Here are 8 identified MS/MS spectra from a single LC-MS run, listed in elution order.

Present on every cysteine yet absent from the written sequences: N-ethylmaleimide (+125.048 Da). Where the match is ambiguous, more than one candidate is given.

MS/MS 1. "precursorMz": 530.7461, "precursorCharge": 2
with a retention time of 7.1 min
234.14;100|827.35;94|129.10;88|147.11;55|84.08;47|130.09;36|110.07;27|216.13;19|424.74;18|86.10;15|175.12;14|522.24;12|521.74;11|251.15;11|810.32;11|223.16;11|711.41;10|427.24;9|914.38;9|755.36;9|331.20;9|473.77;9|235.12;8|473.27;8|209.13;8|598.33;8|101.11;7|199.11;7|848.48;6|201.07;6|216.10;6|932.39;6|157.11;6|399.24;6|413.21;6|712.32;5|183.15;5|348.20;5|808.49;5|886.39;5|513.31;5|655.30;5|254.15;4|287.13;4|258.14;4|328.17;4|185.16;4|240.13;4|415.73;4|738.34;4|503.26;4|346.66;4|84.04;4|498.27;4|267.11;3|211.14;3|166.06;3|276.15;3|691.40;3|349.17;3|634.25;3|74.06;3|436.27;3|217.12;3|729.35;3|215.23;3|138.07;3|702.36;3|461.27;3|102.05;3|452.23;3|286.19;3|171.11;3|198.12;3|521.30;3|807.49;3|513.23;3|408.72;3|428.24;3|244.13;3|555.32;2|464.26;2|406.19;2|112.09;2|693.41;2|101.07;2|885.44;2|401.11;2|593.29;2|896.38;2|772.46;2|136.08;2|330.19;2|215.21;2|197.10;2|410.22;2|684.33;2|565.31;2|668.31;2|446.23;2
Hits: {"RGNVCGDSK": 0.99}
Mods: only the fixed ones
Bonds covered: 6 of 8
Order not shown by the fragments: R1-N3
Ion assignments:
- 84.08: immonium K-NH3
- 101.11: immonium K
- 112.09: immonium R-NH3
- 129.10: y1-H2O
- 130.09: y1-NH3
- 147.11: y1
- 197.10: b2-NH3
- 216.13: y2-H2O
- 217.12: y2-NH3
- 234.14: y2
- 328.17: b3
- 349.17: y3
- 399.24: a4
- 401.11: int(CGD)
- 406.19: y4
- 410.22: b4-NH3
- 427.24: b4
- 521.74: prec-H2O^2
- 522.24: prec-NH3^2
- 634.25: y5
- 655.30: b5
- 712.32: b6
- 810.32: b7-NH3
- 827.35: b7
- 886.39: a8
- 914.38: b8
Probable second peptide in the scan: LPHLGKHEK/2 at m/z 529.81, with b2 211.14, y2 276.15, b3 348.20, y3 413.21, y5 598.33, y6 711.41, y7 848.48

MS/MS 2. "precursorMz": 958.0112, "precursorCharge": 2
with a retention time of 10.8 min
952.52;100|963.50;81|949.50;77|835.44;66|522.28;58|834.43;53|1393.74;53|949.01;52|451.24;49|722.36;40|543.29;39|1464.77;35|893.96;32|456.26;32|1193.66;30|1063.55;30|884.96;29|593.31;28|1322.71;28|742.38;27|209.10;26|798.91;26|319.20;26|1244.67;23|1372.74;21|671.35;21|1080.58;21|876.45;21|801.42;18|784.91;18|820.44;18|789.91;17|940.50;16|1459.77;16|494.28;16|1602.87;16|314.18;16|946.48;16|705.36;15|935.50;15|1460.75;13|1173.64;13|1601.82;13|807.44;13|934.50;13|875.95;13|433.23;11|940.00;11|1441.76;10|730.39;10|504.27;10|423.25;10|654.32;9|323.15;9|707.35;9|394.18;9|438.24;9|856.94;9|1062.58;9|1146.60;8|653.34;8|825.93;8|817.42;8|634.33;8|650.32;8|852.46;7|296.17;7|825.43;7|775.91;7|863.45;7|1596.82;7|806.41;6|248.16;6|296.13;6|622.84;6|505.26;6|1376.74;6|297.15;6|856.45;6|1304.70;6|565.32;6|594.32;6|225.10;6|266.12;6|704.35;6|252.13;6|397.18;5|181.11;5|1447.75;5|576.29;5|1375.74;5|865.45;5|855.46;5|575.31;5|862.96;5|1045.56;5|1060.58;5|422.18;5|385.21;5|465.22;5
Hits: {"KGQHAAEIQPLAQSHATK": 0.99}
Mods: none
Bonds covered: 17 of 17
Order not shown by the fragments: none
Ion assignments:
- 181.11: int(HA-CO)
- 209.10: int(HA)
- 225.10: int(SH)
- 248.16: y2
- 266.12: int(QH)
- 296.13: int(SHA)
- 296.17: b3-H2O
- 297.15: b3-NH3
- 314.18: b3
- 319.20: y3
- 323.15: int(GQH)
- 394.18: int(GQHA)
- 397.18: int(SHAT)
- 423.25: a4
- 433.23: b4-H2O
- 438.24: y4-H2O
- 451.24: b4
- 456.26: y4
- 494.28: a5
- 504.27: b5-H2O
- 522.28: b5
- 543.29: y5
- 565.32: a6
- 575.31: b6-H2O
- 576.29: b6-NH3
- 593.31: b6
- 622.84: b12^2
- 634.33: int(PLAQSH)
- 653.34: y6-H2O
- 654.32: y6-NH3
- 671.35: y6
- 704.35: b7-H2O
- 722.36: b7
- 730.39: b14^2
- 742.38: y7
- 789.91: b15-H2O^2
- 798.91: b15^2
- 801.42: y15^2
- 807.44: a8
- 825.43: b16-H2O^2
- 825.93: b16-NH3^2
- 834.43: b16^2
- 835.44: b8
- 855.46: y8
- 856.45: y16-H2O^2
- 856.94: y16-NH3^2
- 865.45: y16^2
- 875.95: b17-H2O^2
- 876.45: b17-NH3^2
- 884.96: b17^2
- 893.96: y17^2
- 934.50: y9-H2O
- 935.50: y9-NH3
- 949.01: prec-H2O^2
- 949.50: prec-NH3^2
- 952.52: y9
- 963.50: b9
- 1062.58: y10-H2O
- 1063.55: y10-NH3
- 1080.58: y10
- 1173.64: b11
- 1193.66: y11
- 1244.67: b12
- 1304.70: y12-H2O
- 1322.71: y12
- 1372.74: b13
- 1375.74: y13-H2O
- 1376.74: y13-H2O 13C
- 1393.74: y13
- 1441.76: b14-H2O
- 1447.75: y14-NH3
- 1459.77: b14
- 1464.77: y14
- 1596.82: b15
- 1601.82: y15

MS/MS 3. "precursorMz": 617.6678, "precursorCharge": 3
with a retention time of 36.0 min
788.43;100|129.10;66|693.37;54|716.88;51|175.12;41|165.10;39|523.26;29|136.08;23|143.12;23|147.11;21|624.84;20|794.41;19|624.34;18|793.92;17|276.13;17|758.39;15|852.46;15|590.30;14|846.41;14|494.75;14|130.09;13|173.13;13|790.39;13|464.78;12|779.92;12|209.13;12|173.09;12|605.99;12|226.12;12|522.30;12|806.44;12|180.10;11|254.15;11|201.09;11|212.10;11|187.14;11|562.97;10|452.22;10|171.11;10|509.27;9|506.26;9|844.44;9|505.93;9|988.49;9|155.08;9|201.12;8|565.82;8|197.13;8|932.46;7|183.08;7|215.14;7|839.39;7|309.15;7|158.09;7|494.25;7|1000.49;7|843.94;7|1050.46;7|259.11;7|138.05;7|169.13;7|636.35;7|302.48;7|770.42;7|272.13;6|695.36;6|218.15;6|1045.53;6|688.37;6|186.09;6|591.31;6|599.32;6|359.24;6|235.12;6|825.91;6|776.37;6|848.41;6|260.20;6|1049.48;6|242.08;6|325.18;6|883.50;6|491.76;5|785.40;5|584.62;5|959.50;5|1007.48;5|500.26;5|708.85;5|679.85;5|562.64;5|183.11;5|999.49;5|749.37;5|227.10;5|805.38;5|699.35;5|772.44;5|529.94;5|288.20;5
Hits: {"FQGGKREELIGIAYNR": 0.99}
Mods: none
Bonds covered: 9 of 15
Order not shown by the fragments: G3-E8, Y14-N15
Ion assignments:
- 136.08: immonium Y
- 158.09: y1-NH3
- 175.12: y1
- 259.11: b2-NH3
- 272.13: y2-NH3
- 276.13: b2
- 452.22: y3
- 500.26: b5-H2O
- 523.26: y4
- 599.32: b11-H2O^2
- 636.35: y5
- 693.37: y6
- 779.92: y14-NH3^2
- 785.40: b7-H2O
- 788.43: y14^2
- 806.44: y7
- 843.94: y15-NH3^2
- 844.44: y15-NH3^2 13C
- 852.46: y15^2
- 932.46: b8
- 1045.53: b9

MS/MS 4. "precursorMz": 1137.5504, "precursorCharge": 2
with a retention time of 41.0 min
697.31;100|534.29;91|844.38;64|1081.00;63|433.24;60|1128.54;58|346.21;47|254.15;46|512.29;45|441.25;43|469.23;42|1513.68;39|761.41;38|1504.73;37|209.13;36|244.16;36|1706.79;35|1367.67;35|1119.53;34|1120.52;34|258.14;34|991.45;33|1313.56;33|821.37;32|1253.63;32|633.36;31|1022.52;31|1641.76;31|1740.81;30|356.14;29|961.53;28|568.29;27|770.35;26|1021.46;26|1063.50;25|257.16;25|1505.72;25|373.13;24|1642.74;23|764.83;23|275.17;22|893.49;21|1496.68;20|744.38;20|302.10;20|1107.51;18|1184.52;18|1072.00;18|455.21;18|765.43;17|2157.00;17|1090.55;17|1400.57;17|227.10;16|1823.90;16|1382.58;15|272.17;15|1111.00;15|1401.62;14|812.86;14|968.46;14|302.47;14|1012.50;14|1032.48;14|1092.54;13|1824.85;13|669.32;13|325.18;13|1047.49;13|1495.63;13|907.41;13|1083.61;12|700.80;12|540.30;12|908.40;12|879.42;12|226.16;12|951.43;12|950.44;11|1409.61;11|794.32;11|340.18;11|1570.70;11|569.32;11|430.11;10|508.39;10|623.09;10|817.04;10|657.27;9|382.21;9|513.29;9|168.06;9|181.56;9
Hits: {"IPEEVSDHNYESIQVTSAQK": 0.99}
Mods: none
Bonds covered: 17 of 19
Order not shown by the fragments: S6-D7, Q19-K20
Ion assignments:
- 227.10: int(PE)
- 257.16: y2-H2O
- 258.14: y2-NH3
- 275.17: y2
- 340.18: b3
- 346.21: y3
- 356.14: int(PEE)
- 433.24: y4
- 455.21: int(PEEV)
- 469.23: b4
- 534.29: y5
- 540.30: a5
- 568.29: b5
- 633.36: y6
- 657.27: int(PEEVSD)
- 700.80: b12^2
- 744.38: y7-NH3
- 761.41: y7
- 770.35: b7
- 812.86: b14-NH3^2
- 821.37: b14^2
- 879.42: a8
- 907.41: b8
- 961.53: y9
- 991.45: b18-H2O^2
- 1021.46: b9
- 1032.48: y18^2
- 1072.00: y19-H2O^2
- 1081.00: y19^2
- 1090.55: y10
- 1128.54: prec-H2O^2
- 1184.52: b10
- 1253.63: y11
- 1313.56: b11
- 1367.67: y12
- 1382.58: b12-H2O
- 1504.73: y13
- 1513.68: b13
- 1706.79: y15
- 1740.81: b15
- 1824.85: b16-NH3

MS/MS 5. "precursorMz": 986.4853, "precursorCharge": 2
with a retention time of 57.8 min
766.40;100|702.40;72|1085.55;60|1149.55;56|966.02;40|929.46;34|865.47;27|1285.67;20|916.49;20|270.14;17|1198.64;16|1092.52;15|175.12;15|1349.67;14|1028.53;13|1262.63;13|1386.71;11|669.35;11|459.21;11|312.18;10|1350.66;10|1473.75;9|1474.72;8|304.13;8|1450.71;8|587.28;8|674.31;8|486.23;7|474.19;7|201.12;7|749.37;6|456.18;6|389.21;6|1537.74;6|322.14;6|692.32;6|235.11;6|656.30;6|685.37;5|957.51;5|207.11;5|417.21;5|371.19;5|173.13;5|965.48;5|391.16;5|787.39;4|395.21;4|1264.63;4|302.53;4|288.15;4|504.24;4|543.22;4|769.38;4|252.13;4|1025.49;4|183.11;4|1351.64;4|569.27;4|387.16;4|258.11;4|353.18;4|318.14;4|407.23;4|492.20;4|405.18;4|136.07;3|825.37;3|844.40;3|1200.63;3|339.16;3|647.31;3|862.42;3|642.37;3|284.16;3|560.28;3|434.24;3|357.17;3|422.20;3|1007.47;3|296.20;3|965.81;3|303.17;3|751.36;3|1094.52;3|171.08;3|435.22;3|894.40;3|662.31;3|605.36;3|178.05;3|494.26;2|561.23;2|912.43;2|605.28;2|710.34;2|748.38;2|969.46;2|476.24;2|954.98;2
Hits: {"LSSFSTSLGYYPPIM[Oxidation]HR": 0.99}
Mods: oxidation on M15
Bonds covered: 14 of 16
Order not shown by the fragments: L1-S2, P13-I14
Ion assignments:
- 136.07: immonium Y
- 173.13: a2
- 175.12: y1
- 183.11: b2-H2O
- 201.12: b2
- 207.11: int(SF-CO)
- 235.11: int(SF)
- 270.14: b3-H2O
- 288.15: b3
- 304.13: int(SSF-H2O)
- 312.18: y2
- 322.14: int(SSF)
- 395.21: y3-CH4SO
- 407.23: a4
- 417.21: b4-H2O
- 435.22: b4
- 459.21: y3
- 504.24: b5-H2O
- 669.35: y5
- 692.32: b7-H2O
- 702.40: y6-CH4SO
- 710.34: b7
- 749.37: y6-NH3
- 766.40: y6
- 769.38: y13^2
- 862.42: b9-H2O
- 865.47: y7-CH4SO
- 912.43: y7-NH3
- 929.46: y7
- 1025.49: b10-H2O
- 1028.53: y8-CH4SO
- 1085.55: y9-CH4SO
- 1092.52: y8
- 1149.55: y9
- 1198.64: y10-CH4SO
- 1262.63: y10
- 1285.67: y11-CH4SO
- 1349.67: y11
- 1386.71: y12-CH4SO
- 1450.71: y12
- 1473.75: y13-CH4SO
- 1537.74: y13

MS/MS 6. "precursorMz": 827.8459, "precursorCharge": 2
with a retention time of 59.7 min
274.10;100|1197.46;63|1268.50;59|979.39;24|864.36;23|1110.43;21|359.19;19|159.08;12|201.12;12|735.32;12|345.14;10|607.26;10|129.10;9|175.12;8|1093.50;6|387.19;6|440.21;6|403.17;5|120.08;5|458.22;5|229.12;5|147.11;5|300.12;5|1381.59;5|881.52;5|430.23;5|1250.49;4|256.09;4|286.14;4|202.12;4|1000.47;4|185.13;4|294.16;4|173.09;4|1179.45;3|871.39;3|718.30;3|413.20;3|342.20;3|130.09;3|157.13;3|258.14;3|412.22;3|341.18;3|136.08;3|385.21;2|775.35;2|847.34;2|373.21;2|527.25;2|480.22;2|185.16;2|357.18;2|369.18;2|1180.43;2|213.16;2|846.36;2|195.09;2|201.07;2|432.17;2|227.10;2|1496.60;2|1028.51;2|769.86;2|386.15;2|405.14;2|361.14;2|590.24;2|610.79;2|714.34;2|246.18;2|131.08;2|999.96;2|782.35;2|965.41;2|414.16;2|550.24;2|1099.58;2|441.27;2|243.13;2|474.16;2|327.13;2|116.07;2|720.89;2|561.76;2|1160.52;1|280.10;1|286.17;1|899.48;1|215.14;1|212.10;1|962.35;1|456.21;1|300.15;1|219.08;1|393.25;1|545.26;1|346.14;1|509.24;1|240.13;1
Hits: {"TGDIASMDEQGFCR": 0.99}
Mods: only the fixed ones
Bonds covered: 12 of 13
Order not shown by the fragments: T1-G2
Ion assignments:
- 120.08: immonium F
- 131.08: a2
- 157.13: int(IA-CO)
- 159.08: b2
- 175.12: y1
- 185.13: int(IA)
- 201.07: int(SM-H2O)
- 201.12: int(DI-CO)
- 219.08: int(SM)
- 229.12: int(DI)
- 256.09: b3-H2O
- 274.10: b3
- 300.15: int(DIA)
- 357.18: int(GDIA)
- 359.19: a4
- 369.18: b4-H2O
- 386.15: y2-NH3
- 387.19: b4
- 403.17: y2
- 405.14: int(ASMD)
- 430.23: a5
- 440.21: b5-H2O
- 458.22: b5
- 527.25: b6-H2O
- 545.26: b6
- 550.24: y3
- 590.24: y4-NH3
- 607.26: y4
- 718.30: y5-NH3
- 735.32: y5
- 846.36: y6-H2O
- 847.34: y6-NH3
- 864.36: y6
- 962.35: y7-NH3
- 979.39: y7
- 1110.43: y8
- 1179.45: y9-H2O
- 1180.43: y9-NH3
- 1197.46: y9
- 1250.49: y10-H2O
- 1268.50: y10
- 1381.59: y11
- 1496.60: y12

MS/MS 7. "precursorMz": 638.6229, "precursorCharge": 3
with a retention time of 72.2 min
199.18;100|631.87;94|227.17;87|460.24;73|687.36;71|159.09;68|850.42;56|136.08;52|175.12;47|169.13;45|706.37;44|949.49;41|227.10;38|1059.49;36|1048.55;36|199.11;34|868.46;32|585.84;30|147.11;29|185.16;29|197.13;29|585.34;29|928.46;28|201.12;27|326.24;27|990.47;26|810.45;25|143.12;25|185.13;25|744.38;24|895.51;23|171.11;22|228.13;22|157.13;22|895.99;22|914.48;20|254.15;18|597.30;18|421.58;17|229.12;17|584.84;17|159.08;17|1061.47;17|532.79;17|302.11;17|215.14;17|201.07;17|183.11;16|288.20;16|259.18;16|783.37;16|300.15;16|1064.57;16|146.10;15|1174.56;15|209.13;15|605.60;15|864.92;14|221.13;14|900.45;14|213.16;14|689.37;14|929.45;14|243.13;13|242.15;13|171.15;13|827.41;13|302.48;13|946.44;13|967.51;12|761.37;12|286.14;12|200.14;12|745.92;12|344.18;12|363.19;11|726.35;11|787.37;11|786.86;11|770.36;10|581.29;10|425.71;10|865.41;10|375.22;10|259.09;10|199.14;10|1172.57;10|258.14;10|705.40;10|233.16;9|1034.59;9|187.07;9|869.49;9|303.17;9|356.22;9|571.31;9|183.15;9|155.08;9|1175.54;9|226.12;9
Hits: {"VPEWCLDYWHPSEK": 0.99}
Mods: only the fixed ones
Bonds covered: 9 of 13
Order not shown by the fragments: E3-C5, Y8-W9, S12-E13
Ion assignments:
- 136.08: immonium Y
- 147.11: y1
- 159.09: immonium W
- 169.13: a2
- 197.13: b2
- 258.14: y2-H2O
- 363.19: y3
- 460.24: y4
- 597.30: y5
- 605.60: y13^3
- 946.44: y7
- 1061.47: y8
- 1174.56: y9
Probable second peptide in the scan: LLVVYPWTQR/2 at m/z 637.87, with y1 175.12, b2 227.17, y2 303.17, b3 326.24, y5 687.36, y6 850.42, y7 949.49, y8 1048.55

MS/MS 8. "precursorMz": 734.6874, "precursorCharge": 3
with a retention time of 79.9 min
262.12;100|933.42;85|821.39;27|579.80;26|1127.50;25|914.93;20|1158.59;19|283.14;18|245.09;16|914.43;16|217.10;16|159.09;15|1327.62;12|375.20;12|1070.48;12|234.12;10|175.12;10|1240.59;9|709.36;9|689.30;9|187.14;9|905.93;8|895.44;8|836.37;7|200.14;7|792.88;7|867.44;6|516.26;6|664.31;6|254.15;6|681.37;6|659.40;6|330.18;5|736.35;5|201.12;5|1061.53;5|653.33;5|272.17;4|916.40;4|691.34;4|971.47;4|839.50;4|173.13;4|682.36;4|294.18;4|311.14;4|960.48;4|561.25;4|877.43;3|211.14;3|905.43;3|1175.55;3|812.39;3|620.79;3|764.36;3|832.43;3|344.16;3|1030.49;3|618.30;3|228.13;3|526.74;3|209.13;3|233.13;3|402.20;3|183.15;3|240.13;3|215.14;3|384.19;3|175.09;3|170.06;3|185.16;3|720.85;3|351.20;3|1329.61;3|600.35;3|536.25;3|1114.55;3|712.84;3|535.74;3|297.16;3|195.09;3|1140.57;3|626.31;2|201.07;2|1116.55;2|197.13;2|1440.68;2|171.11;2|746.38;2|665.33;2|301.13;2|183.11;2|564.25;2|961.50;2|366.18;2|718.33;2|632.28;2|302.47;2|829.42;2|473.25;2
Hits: {"FNIWGGSLSLGHPFGATGCR": 0.99}
Mods: only the fixed ones
Bonds covered: 16 of 19
Order not shown by the fragments: F1-N2, T17-C19
Ion assignments:
- 159.09: immonium W
- 171.11: int(LG)
- 173.13: int(SL-CO)
- 175.12: y1
- 183.11: int(SL-H2O)
- 195.09: int(GH)
- 200.14: int(NI-CO)
- 201.12: int(SL)
- 228.13: int(NI)
- 234.12: a2
- 245.09: b2-NH3
- 262.12: b2
- 301.13: int(WGG)
- 375.20: b3
- 526.74: y9-H2O^2
- 535.74: y9^2
- 561.25: y4
- 564.25: y10^2
- 618.30: b5
- 620.79: y11^2
- 626.31: b12-H2O^2
- 632.28: y5
- 664.31: y12^2
- 689.30: y6
- 720.85: y13^2
- 764.36: y14^2
- 792.88: y15^2
- 821.39: y16^2
- 836.37: y7
- 905.43: y17-H2O^2
- 905.93: y17-NH3^2
- 914.43: y17^2
- 914.93: y17^2 13C
- 916.40: y8-NH3
- 933.42: y8
- 1070.48: y9
- 1127.50: y10
- 1240.59: y11
- 1327.62: y12

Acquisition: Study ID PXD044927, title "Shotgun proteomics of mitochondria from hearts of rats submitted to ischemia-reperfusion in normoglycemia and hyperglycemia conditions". Origin (species): Rattus norvegicus. Recorded for this sample: material: cardiac mitochondria; treatment: ex vivo ischemia-reperfusion; medium: hyperglycemic Krebs-Henseleit buffer. Cleaved with trypsin. Acquisition was done on Q Exactive HF.